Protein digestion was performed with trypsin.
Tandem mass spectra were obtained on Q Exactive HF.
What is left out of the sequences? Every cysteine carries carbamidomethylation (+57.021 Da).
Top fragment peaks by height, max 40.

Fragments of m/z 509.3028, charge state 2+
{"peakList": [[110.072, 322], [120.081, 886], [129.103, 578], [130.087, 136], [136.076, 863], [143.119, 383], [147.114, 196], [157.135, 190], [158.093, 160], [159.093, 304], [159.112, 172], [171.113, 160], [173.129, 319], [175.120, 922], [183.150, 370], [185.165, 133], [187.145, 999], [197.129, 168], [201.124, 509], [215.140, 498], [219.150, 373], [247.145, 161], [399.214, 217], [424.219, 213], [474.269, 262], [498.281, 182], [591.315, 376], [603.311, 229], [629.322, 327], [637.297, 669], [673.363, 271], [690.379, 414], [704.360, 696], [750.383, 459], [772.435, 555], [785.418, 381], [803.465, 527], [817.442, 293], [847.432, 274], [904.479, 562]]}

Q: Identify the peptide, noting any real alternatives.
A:
#1 TLLVSEVTR (99%)

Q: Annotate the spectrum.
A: 158.093 -> y(1)-NH3, 175.120 -> y(1), 187.145 -> a(2), 197.129 -> b(2)-H2O, 215.140 -> b(2), 591.315 -> y(5), 690.379 -> y(6), 803.465 -> y(7)